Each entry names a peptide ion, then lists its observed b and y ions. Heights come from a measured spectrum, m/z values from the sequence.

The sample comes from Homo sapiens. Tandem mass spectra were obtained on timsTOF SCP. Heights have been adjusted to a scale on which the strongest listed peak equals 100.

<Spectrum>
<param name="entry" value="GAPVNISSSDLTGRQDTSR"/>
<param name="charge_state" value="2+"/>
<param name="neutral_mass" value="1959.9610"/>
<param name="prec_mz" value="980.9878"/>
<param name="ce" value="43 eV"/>
<ions>
  <ion mz="1033.538" intensity="27" ann="y9"/>
  <ion mz="928.437" intensity="100" ann="b10"/>
  <ion mz="606.284" intensity="74" ann="y5"/>
  <ion mz="552.314" intensity="92" ann="b6"/>
  <ion mz="363.199" intensity="52" ann="y3"/>
</ions>
</Spectrum>

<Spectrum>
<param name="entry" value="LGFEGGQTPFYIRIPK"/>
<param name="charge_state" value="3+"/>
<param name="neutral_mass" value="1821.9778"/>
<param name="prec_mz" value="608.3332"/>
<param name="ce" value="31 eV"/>
<ions>
  <ion mz="1134.667" intensity="7" ann="y9"/>
  <ion mz="1033.619" intensity="64" ann="y8"/>
  <ion mz="936.567" intensity="62" ann="y7"/>
  <ion mz="855.454" intensity="62" ann="y15^2"/>
  <ion mz="826.943" intensity="41" ann="y14^2"/>
  <ion mz="790.373" intensity="32" ann="b8"/>
  <ion mz="789.498" intensity="34" ann="y6"/>
  <ion mz="753.409" intensity="100" ann="y13^2"/>
  <ion mz="689.325" intensity="47" ann="b7"/>
  <ion mz="688.888" intensity="35" ann="y12^2"/>
  <ion mz="660.377" intensity="53" ann="y11^2"/>
  <ion mz="631.866" intensity="62" ann="y10^2"/>
  <ion mz="626.435" intensity="44" ann="y5"/>
  <ion mz="567.837" intensity="35" ann="y9^2"/>
  <ion mz="561.267" intensity="34" ann="b6"/>
  <ion mz="517.313" intensity="69" ann="y8^2"/>
  <ion mz="513.351" intensity="84" ann="y4"/>
  <ion mz="504.245" intensity="60" ann="b5"/>
  <ion mz="468.787" intensity="40" ann="y7^2"/>
  <ion mz="447.224" intensity="42" ann="b4"/>
  <ion mz="357.250" intensity="27" ann="y3"/>
  <ion mz="318.181" intensity="59" ann="b3"/>
  <ion mz="313.721" intensity="56" ann="y5^2"/>
  <ion mz="244.166" intensity="84" ann="y2"/>
</ions>
</Spectrum>

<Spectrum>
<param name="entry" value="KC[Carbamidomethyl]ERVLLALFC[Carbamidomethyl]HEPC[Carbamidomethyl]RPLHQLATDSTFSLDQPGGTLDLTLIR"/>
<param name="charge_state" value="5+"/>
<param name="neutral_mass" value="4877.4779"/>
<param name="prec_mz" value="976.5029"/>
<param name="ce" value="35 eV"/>
<ions>
  <ion mz="1283.732" intensity="9" ann="y12"/>
  <ion mz="1155.673" intensity="10" ann="y11"/>
  <ion mz="1058.620" intensity="34" ann="y10"/>
  <ion mz="1001.599" intensity="23" ann="y9"/>
  <ion mz="944.578" intensity="68" ann="y8"/>
  <ion mz="843.530" intensity="23" ann="y7"/>
  <ion mz="730.446" intensity="19" ann="y6"/>
  <ion mz="699.883" intensity="62" ann="y13^2"/>
  <ion mz="642.370" intensity="31" ann="y12^2"/>
  <ion mz="615.419" intensity="49" ann="y5"/>
  <ion mz="578.340" intensity="86" ann="y11^2"/>
  <ion mz="502.335" intensity="54" ann="y4"/>
  <ion mz="485.779" intensity="100" ann="b8^2"/>
  <ion mz="450.260" intensity="63" ann="b7^2"/>
  <ion mz="401.287" intensity="23" ann="y3"/>
</ions>
</Spectrum>

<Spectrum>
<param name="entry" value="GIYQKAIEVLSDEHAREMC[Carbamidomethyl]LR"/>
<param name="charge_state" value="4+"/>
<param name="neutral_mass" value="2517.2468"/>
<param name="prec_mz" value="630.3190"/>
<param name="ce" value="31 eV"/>
<ions>
  <ion mz="1002.562" intensity="9" ann="b9"/>
  <ion mz="964.969" intensity="22" ann="y16^2"/>
  <ion mz="929.451" intensity="4" ann="y15^2"/>
  <ion mz="903.493" intensity="24" ann="b8"/>
  <ion mz="872.909" intensity="15" ann="y14^2"/>
  <ion mz="864.418" intensity="26" ann="y6"/>
  <ion mz="808.388" intensity="42" ann="y13^2"/>
  <ion mz="774.451" intensity="34" ann="b7"/>
  <ion mz="758.853" intensity="100" ann="y12^2"/>
  <ion mz="723.877" intensity="17" ann="b13^2"/>
  <ion mz="702.311" intensity="88" ann="y11^2"/>
  <ion mz="661.367" intensity="7" ann="b6"/>
  <ion mz="658.795" intensity="19" ann="y10^2"/>
  <ion mz="601.282" intensity="30" ann="y9^2"/>
  <ion mz="590.330" intensity="21" ann="b5"/>
  <ion mz="579.274" intensity="21" ann="y4"/>
  <ion mz="536.761" intensity="32" ann="y8^2"/>
  <ion mz="501.785" intensity="22" ann="b9^2"/>
  <ion mz="468.231" intensity="40" ann="y7^2"/>
  <ion mz="462.235" intensity="32" ann="b4"/>
  <ion mz="452.250" intensity="25" ann="b8^2"/>
  <ion mz="448.234" intensity="40" ann="y3"/>
  <ion mz="334.176" intensity="24" ann="b3"/>
</ions>
</Spectrum>

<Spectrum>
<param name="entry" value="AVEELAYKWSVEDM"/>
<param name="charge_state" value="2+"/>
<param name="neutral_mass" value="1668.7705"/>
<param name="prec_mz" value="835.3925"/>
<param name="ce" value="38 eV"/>
<ions>
  <ion mz="1370.630" intensity="7" ann="y11"/>
  <ion mz="1276.657" intensity="28" ann="b11"/>
  <ion mz="1128.503" intensity="21" ann="y9"/>
  <ion mz="1057.466" intensity="34" ann="y8"/>
  <ion mz="894.403" intensity="30" ann="y7"/>
  <ion mz="776.383" intensity="28" ann="b7"/>
  <ion mz="766.308" intensity="41" ann="y6"/>
  <ion mz="613.319" intensity="100" ann="b6"/>
  <ion mz="580.228" intensity="14" ann="y5"/>
  <ion mz="542.282" intensity="39" ann="b5"/>
  <ion mz="493.196" intensity="20" ann="y4"/>
  <ion mz="429.198" intensity="28" ann="b4"/>
  <ion mz="394.128" intensity="40" ann="y3"/>
  <ion mz="300.155" intensity="48" ann="b3"/>
  <ion mz="265.085" intensity="62" ann="y2"/>
</ions>
</Spectrum>

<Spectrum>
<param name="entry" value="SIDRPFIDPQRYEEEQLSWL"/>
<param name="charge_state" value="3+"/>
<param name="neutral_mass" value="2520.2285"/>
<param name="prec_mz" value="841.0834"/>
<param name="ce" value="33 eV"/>
<ions>
  <ion mz="1103.550" intensity="59" ann="y17^2"/>
  <ion mz="1102.535" intensity="53" ann="b18^2"/>
  <ion mz="1059.019" intensity="58" ann="b17^2"/>
  <ion mz="1002.477" intensity="55" ann="b16^2"/>
  <ion mz="944.484" intensity="49" ann="b8"/>
  <ion mz="938.447" intensity="37" ann="b15^2"/>
  <ion mz="904.441" intensity="26" ann="y7"/>
  <ion mz="873.926" intensity="46" ann="b14^2"/>
  <ion mz="809.405" intensity="100" ann="b13^2"/>
  <ion mz="744.883" intensity="32" ann="b12^2"/>
  <ion mz="716.373" intensity="34" ann="b6"/>
  <ion mz="663.352" intensity="45" ann="b11^2"/>
  <ion mz="518.297" intensity="38" ann="y4"/>
  <ion mz="472.251" intensity="42" ann="b4"/>
  <ion mz="405.213" intensity="45" ann="y3"/>
  <ion mz="318.181" intensity="74" ann="y2"/>
</ions>
</Spectrum>

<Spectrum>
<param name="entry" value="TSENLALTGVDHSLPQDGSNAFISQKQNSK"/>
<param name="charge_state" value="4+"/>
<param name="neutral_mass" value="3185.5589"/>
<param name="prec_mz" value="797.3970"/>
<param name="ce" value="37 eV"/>
<ions>
  <ion mz="1229.601" intensity="25" ann="y23^2"/>
  <ion mz="1079.584" intensity="7" ann="y9"/>
  <ion mz="932.516" intensity="8" ann="y8"/>
  <ion mz="931.474" intensity="35" ann="y17^2"/>
  <ion mz="918.442" intensity="25" ann="b18^2"/>
  <ion mz="887.447" intensity="18" ann="b9"/>
  <ion mz="874.932" intensity="59" ann="y16^2"/>
  <ion mz="819.432" intensity="36" ann="y7"/>
  <ion mz="732.400" intensity="13" ann="y6"/>
  <ion mz="729.378" intensity="22" ann="b7"/>
  <ion mz="704.863" intensity="26" ann="y13^2"/>
  <ion mz="676.352" intensity="36" ann="y12^2"/>
  <ion mz="663.320" intensity="51" ann="b13^2"/>
  <ion mz="632.836" intensity="66" ann="y11^2"/>
  <ion mz="616.294" intensity="15" ann="b6"/>
  <ion mz="604.341" intensity="32" ann="y5"/>
  <ion mz="575.814" intensity="49" ann="y10^2"/>
  <ion mz="545.257" intensity="28" ann="b5"/>
  <ion mz="540.296" intensity="47" ann="y9^2"/>
  <ion mz="476.246" intensity="61" ann="y4"/>
  <ion mz="466.762" intensity="99" ann="y8^2"/>
  <ion mz="432.173" intensity="68" ann="b4"/>
  <ion mz="410.220" intensity="28" ann="y7^2"/>
  <ion mz="348.188" intensity="36" ann="y3"/>
  <ion mz="318.130" intensity="100" ann="b3"/>
</ions>
</Spectrum>

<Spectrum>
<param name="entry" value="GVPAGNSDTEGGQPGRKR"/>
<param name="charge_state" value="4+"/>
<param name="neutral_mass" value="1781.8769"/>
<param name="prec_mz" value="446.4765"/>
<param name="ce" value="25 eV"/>
<ions>
  <ion mz="765.374" intensity="54" ann="y15^2"/>
  <ion mz="729.856" intensity="36" ann="y14^2"/>
  <ion mz="644.324" intensity="96" ann="y12^2"/>
  <ion mz="583.283" intensity="34" ann="b7"/>
  <ion mz="543.294" intensity="54" ann="y10^2"/>
  <ion mz="492.770" intensity="100" ann="y9^2"/>
  <ion mz="428.249" intensity="57" ann="y8^2"/>
</ions>
</Spectrum>

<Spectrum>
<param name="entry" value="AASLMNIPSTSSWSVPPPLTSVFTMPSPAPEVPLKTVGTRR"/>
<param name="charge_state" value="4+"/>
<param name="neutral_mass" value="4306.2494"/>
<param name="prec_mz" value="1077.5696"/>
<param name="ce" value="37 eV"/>
<ions>
  <ion mz="1042.570" intensity="76" ann="y19^2"/>
  <ion mz="701.365" intensity="28" ann="b7"/>
  <ion mz="588.281" intensity="91" ann="b6"/>
  <ion mz="514.322" intensity="100" ann="y9^2"/>
  <ion mz="474.238" intensity="34" ann="b5"/>
</ions>
</Spectrum>

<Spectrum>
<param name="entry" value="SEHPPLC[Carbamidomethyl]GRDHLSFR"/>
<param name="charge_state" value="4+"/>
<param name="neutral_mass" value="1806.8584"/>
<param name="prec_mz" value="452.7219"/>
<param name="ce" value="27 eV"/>
<ions>
  <ion mz="796.399" intensity="14" ann="y13^2"/>
  <ion mz="774.389" intensity="34" ann="y6"/>
  <ion mz="727.870" intensity="79" ann="y12^2"/>
  <ion mz="700.330" intensity="37" ann="b12^2"/>
  <ion mz="679.343" intensity="44" ann="y11^2"/>
  <ion mz="661.330" intensity="45" ann="b6"/>
  <ion mz="659.362" intensity="31" ann="y5"/>
  <ion mz="643.788" intensity="26" ann="b11^2"/>
  <ion mz="630.817" intensity="76" ann="y10^2"/>
  <ion mz="575.259" intensity="54" ann="b10^2"/>
  <ion mz="574.275" intensity="37" ann="y9^2"/>
  <ion mz="522.303" intensity="54" ann="y4"/>
  <ion mz="494.260" intensity="39" ann="y8^2"/>
  <ion mz="465.749" intensity="28" ann="y7^2"/>
  <ion mz="451.194" intensity="58" ann="b4"/>
  <ion mz="409.219" intensity="100" ann="y3"/>
  <ion mz="354.141" intensity="50" ann="b3"/>
  <ion mz="322.187" intensity="60" ann="y2"/>
  <ion mz="274.627" intensity="97" ann="b5^2"/>
  <ion mz="226.100" intensity="35" ann="b4^2"/>
</ions>
</Spectrum>

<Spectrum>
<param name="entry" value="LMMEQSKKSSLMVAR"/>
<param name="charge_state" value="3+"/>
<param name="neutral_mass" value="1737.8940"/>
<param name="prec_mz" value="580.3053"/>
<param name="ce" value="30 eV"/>
<ions>
  <ion mz="1019.603" intensity="13" ann="y9"/>
  <ion mz="891.508" intensity="42" ann="y8"/>
  <ion mz="813.412" intensity="100" ann="y14^2"/>
  <ion mz="763.413" intensity="36" ann="y7"/>
  <ion mz="747.892" intensity="61" ann="y13^2"/>
  <ion mz="682.372" intensity="54" ann="y12^2"/>
  <ion mz="676.381" intensity="35" ann="y6"/>
  <ion mz="617.850" intensity="51" ann="y11^2"/>
  <ion mz="553.821" intensity="48" ann="y10^2"/>
  <ion mz="532.267" intensity="27" ann="b9^2"/>
  <ion mz="510.305" intensity="75" ann="y9^2"/>
  <ion mz="476.265" intensity="98" ann="y4"/>
  <ion mz="345.224" intensity="38" ann="y3"/>
  <ion mz="245.132" intensity="76" ann="b2"/>
</ions>
</Spectrum>

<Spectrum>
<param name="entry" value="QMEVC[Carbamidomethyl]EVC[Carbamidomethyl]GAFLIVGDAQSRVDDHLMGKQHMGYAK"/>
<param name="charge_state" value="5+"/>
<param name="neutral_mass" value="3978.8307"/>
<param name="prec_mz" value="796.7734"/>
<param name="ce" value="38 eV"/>
<ions>
  <ion mz="1222.084" intensity="39" ann="y22^2"/>
  <ion mz="1164.448" intensity="29" ann="b10"/>
  <ion mz="1051.007" intensity="6" ann="y18^2"/>
  <ion mz="1019.509" intensity="24" ann="y9"/>
  <ion mz="986.978" intensity="15" ann="y17^2"/>
  <ion mz="962.488" intensity="36" ann="y8"/>
  <ion mz="943.462" intensity="18" ann="y16^2"/>
  <ion mz="876.359" intensity="15" ann="b7"/>
  <ion mz="865.411" intensity="29" ann="y15^2"/>
  <ion mz="834.393" intensity="12" ann="y7"/>
  <ion mz="777.291" intensity="14" ann="b6"/>
  <ion mz="758.363" intensity="52" ann="y13^2"/>
  <ion mz="706.334" intensity="54" ann="y6"/>
  <ion mz="700.850" intensity="49" ann="y12^2"/>
  <ion mz="648.248" intensity="43" ann="b5"/>
  <ion mz="632.320" intensity="7" ann="y11^2"/>
  <ion mz="575.778" intensity="37" ann="y10^2"/>
  <ion mz="569.275" intensity="24" ann="y5"/>
  <ion mz="510.258" intensity="25" ann="y9^2"/>
  <ion mz="488.217" intensity="36" ann="b4"/>
  <ion mz="438.235" intensity="41" ann="y4"/>
  <ion mz="417.700" intensity="58" ann="y7^2"/>
  <ion mz="389.149" intensity="100" ann="b3"/>
  <ion mz="381.213" intensity="35" ann="y3"/>
  <ion mz="260.106" intensity="35" ann="b2"/>
  <ion mz="218.150" intensity="34" ann="y2"/>
</ions>
</Spectrum>